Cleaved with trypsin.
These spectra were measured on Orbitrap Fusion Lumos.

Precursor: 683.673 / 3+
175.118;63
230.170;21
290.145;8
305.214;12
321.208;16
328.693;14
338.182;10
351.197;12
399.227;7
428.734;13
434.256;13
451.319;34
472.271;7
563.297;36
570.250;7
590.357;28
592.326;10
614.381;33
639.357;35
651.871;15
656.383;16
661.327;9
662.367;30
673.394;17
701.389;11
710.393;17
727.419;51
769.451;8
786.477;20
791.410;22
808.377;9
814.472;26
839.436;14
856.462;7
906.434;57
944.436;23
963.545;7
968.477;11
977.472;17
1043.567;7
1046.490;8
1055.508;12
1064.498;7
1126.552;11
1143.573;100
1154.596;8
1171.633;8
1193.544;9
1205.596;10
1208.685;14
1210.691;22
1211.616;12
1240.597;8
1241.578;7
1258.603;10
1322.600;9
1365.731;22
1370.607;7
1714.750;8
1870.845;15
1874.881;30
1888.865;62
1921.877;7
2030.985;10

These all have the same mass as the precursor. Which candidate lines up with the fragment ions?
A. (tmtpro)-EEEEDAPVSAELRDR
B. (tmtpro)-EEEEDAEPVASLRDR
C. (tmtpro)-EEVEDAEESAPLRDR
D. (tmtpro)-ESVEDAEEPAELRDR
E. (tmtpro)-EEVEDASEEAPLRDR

Option: E; peptide: (tmtpro)-EEVEDASEEAPLRDR. Totals of matched b and y ions: 6 for A, 6 for B, 16 for C, 9 for D and 19 for E.

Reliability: 0.99
Marked peaks:
1143.573,y10
175.118,y1
906.434,b5
727.419,y6
563.297,b2
639.357,y5-17
662.367,b3
1874.881,b14
791.410,b4
977.472,b6
710.393,y6-17
656.383,y5
328.693,y5^2
839.436,y7-17
428.734,y7^2
434.256,b1
305.214,intact tag
1055.508,y9-17
1126.552,y10-17
968.477,y8-17
1258.603,y11
808.377,y14^2
1193.544,b8
290.145,y2
1240.597,y11-18
1046.490,b7-18
1370.607,y12-17
856.462,y7
1241.578,y11-17
1064.498,b7